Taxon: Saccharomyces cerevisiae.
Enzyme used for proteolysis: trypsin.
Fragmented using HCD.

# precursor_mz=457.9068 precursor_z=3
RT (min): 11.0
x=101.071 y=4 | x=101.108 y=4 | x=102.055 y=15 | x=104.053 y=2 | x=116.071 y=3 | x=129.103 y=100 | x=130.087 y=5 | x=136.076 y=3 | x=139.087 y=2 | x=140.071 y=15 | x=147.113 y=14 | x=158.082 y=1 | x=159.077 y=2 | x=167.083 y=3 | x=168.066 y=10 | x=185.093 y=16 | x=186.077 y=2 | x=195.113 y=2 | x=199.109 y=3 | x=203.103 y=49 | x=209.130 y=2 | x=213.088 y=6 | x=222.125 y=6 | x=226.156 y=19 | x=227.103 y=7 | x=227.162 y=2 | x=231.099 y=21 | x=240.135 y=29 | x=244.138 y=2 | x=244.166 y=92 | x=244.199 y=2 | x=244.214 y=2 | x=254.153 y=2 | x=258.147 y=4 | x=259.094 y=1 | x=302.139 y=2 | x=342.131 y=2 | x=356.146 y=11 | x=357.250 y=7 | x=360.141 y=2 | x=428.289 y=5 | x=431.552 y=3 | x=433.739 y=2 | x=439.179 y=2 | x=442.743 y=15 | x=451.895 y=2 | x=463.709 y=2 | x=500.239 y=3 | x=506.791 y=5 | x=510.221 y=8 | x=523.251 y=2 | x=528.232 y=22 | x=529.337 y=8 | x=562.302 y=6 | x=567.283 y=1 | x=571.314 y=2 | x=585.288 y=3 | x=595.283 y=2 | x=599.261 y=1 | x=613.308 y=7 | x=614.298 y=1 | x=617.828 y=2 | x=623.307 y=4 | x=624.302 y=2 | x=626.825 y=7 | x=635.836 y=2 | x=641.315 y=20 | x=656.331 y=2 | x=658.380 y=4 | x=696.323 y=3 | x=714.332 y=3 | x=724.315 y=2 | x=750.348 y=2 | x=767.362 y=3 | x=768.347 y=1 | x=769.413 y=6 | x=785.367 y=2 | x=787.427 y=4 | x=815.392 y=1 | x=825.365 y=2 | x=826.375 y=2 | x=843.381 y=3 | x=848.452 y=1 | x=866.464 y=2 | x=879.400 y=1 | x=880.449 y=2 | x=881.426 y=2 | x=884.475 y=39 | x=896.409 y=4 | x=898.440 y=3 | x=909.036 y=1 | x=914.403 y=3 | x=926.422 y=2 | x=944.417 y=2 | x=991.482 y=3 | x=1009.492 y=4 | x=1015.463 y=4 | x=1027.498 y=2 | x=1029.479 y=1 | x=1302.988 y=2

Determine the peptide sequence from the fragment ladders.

With a charge of 3+, the precursor at m/z 457.9068 amounts to 1370.699 Da as a neutral molecule.

Here is the y series, read from the C-terminus and starting from water plus a proton (19.018):
y1 147.113: +128.095 = K
y2 244.166: +97.053 = P
y3 357.250: +113.084 = L/I
y4 428.289: +71.039 = A
y5 529.337: +101.048 = T
y6 658.380: +129.043 = E
y7 787.427: +129.047 = E
y8 884.475: +97.048 = P
The last y ion falls 487.23 short of MH+, which corresponds to an open gap

b series, reading in from the N-terminus, initial value a proton (1.007):
b2 231.099: +230.092 = a gap that fits E + T, or M + V (order open)
b3 360.141: +129.042 = E
b5 585.288: +225.147 = a gap that fits K + P (order open)
b6 714.332: +129.044 = E
b7 843.381: +129.049 = E
b8 944.417: +101.036 = T
b9 1015.463: +71.046 = A
Spacing between the final b ion and MH+ minus water: 338.23 = an open gap

The complement of y 884.475 lies 128.10 from b 360.141: K

The steps fix [230.092 Da]EKPEETALPK, where a mass stands for residues that they leave open. Leu and Ile weigh the same, so both are written L.

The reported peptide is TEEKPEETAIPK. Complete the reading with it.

The gap of 230.092 is TE, calculated 230.090.
Total: 1370.693 Da calculated, 1370.699 Da from the precursor.

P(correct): 99%
Annotated peaks: {"y1": 147.11, "y2": 244.17, "y3": 357.25, "y4": 428.29, "y5": 529.34, "y6": 658.38, "y7": 787.43, "y8": 884.48, "y8^2": 442.74, "y9^2": 506.79, "y10^2": 571.31, "y11^2": 635.84, "b2": 231.10, "b3": 360.14, "b5": 585.29, "b6": 714.33, "b7": 843.38, "b8": 944.42, "b9": 1015.46, "b11^2": 613.31, "y1-H2O": 129.10, "y1-NH3": 130.09, "y2-H2O": 226.16, "y7-H2O": 769.41, "y8-H2O": 866.46, "y8-H2O^2": 433.74, "y10-H2O^2": 562.30, "y11-H2O^2": 626.83, "b2-H2O": 213.09, "b3-H2O": 342.13, "b5-H2O": 567.28, "b6-H2O": 696.32, "b7-H2O": 825.37, "b8-H2O": 926.42, "b8-H2O^2": 463.71, "a2": 203.10, "prec-H2O^3": 451.90, "int(PE-CO)": 199.11, "int(PE)": 227.10, "int(EK-H2O)": 240.14, "int(EK)": 258.15, "int(EE)": 259.09, "int(ETA)": 302.14, "int(PEE)": 356.15, "int(PEETA)": 528.23, "int(PEETAI)": 641.32, "imm. K": 101.11, "imm. E": 102.06}